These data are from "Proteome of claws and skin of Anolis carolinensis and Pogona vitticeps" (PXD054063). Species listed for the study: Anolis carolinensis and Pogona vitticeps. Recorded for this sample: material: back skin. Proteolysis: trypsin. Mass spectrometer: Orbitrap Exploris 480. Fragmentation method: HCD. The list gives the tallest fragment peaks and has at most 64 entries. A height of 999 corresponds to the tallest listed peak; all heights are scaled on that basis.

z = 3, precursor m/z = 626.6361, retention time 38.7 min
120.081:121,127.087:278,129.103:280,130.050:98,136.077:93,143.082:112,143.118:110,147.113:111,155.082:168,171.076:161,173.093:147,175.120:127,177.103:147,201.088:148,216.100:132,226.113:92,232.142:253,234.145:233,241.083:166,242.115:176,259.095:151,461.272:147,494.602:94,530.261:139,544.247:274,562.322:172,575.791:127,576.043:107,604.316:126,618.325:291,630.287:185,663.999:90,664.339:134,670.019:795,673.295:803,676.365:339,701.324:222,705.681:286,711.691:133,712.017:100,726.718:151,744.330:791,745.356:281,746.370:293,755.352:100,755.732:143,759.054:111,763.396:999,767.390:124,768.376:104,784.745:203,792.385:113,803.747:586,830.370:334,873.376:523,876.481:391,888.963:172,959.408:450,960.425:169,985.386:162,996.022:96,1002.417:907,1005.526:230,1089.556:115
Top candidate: [Carbamyl]-RQSEEAEELSNTNLSK, leaning, 75%
Neutral mass: 1876.886 Da
Peaks accounted for:
y1-H2O 129.103
y1 147.113
int(EA-CO) 173.093
int(EA) 201.088
int(QS) 216.100
y2 234.145
int(EE-H2O) 241.083
int(EE) 259.095
y4 461.272
b4 544.247
y5 562.322
b5 673.295
y6 676.365
b6 744.330
y7-NH3 746.370
y7 763.396
b7 873.376
y8 876.481
b8-NH3 985.386
b8 1002.417
y9 1005.526